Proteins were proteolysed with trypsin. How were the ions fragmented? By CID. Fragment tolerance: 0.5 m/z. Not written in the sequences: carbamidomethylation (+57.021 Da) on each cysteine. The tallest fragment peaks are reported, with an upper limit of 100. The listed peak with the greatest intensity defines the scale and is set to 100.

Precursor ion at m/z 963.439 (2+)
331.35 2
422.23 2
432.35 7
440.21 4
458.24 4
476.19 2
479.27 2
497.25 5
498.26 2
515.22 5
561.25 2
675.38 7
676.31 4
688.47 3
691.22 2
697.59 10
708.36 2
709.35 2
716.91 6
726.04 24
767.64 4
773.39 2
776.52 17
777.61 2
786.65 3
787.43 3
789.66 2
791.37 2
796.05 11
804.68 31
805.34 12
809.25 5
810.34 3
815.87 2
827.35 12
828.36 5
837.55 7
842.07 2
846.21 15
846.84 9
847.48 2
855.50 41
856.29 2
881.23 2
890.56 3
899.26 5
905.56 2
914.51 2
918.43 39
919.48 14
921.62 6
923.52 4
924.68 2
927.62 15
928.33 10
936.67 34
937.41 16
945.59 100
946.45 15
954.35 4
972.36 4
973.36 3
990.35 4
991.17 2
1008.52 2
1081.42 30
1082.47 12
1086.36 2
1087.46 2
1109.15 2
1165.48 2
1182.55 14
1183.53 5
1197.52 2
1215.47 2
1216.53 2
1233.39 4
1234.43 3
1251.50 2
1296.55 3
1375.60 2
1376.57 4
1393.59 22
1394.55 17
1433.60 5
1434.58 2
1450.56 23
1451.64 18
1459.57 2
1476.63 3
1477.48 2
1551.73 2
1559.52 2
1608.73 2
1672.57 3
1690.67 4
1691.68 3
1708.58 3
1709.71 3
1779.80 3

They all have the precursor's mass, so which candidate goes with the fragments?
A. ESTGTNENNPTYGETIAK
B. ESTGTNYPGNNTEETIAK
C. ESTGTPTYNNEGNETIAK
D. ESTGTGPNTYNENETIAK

It's D: ESTGTGPNTYNENETIAK.

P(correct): 0.99
Ions assigned: 432.35 -> y4, 458.24 -> b5-H2O, 476.19 -> b5, 515.22 -> b6-H2O, 561.25 -> y5, 675.38 -> y6, 676.31 -> y6 13C, 697.59 -> y12^2, 726.04 -> y13^2, 776.52 -> y14^2, 796.05 -> y15-H2O^2, 804.68 -> y15^2, 827.35 -> b9-H2O, 846.84 -> y16-H2O^2 or y16-NH3^2, 855.50 -> y16^2, 918.43 -> y8, 919.48 -> y8 13C, 954.35 -> precursor-H2O^2, 990.35 -> b10-H2O, 991.17 -> b10-H2O 13C, 1008.52 -> b10, 1081.42 -> y9, 1082.47 -> y9 13C, 1165.48 -> y10-NH3, 1182.55 -> y10, 1183.53 -> y10 13C, 1233.39 -> b12-H2O, 1251.50 -> b12, 1296.55 -> y11, 1375.60 -> y12-H2O, 1376.57 -> y12-NH3, 1393.59 -> y12, 1394.55 -> y12 13C, 1433.60 -> y13-NH3, 1434.58 -> y13-NH3 13C, 1450.56 -> y13, 1451.64 -> y13 13C, 1476.63 -> b14-H2O, 1551.73 -> y14, 1608.73 -> y15, 1690.67 -> b16-H2O, 1708.58 -> b16